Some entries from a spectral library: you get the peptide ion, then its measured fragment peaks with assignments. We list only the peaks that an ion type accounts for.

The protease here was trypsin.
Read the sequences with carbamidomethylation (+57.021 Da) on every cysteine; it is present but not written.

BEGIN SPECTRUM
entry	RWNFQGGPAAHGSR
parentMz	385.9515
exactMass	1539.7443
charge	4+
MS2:
457.234 | 999 b3
456.233 | 646 y4
527.268 | 426 y5
598.312 | 324 y6
319.174 | 295 y3
576.306 | 275 a4
343.195 | 232 b2
429.240 | 210 a3
604.303 | 203 b4
348.188 | 176 y7(2+)
439.217 | 108 b3-18
752.386 | 108 y8
315.199 | 107 a2
405.208 | 98 y9(2+)
920.433 | 62 y10-17
695.357 | 49 y7
438.227 | 48 y4-18
END SPECTRUM
Confidence: secure